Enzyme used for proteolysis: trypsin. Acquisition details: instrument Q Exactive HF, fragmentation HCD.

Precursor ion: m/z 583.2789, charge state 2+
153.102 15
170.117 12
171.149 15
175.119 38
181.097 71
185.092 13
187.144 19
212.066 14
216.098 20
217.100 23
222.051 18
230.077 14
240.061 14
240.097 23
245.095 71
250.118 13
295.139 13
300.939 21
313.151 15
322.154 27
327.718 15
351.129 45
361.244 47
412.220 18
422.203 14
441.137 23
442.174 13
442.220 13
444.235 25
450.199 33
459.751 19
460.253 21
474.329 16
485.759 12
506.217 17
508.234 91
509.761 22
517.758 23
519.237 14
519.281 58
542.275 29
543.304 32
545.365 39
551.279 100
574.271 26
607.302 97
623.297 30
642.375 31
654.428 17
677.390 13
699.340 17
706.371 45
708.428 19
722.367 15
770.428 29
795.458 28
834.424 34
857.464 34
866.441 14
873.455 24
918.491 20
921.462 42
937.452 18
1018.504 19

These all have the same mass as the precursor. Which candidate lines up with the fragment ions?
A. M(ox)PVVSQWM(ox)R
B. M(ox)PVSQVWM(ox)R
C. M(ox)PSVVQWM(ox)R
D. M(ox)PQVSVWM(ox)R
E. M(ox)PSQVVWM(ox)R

E, which is M(ox)PSQVVWM(ox)R.

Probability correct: 99%
Annotated peaks: 175.12: y1+ | 181.10: b2-CH4SO+ | 217.10: a2+ | 245.10: b2+ | 295.14: int(PSQ-H2O) | 313.15: int(PSQ) | 322.15: y2+ | 412.22: int(PSQV) | 442.17: b4-H2O+ | 444.24: y3-CH4SO+ | 508.23: y3+ | 509.76: y8++ | 543.30: y4-CH4SO+ | 551.28: p-CH4SO++ | 574.27: p-H2O++ | 607.30: y4+ | 642.38: y5-CH4SO+ | 706.37: y5+ | 770.43: y6-CH4SO+ | 834.42: y6+ | 857.46: y7-CH4SO+ | 921.46: y7+ | 1018.50: y8+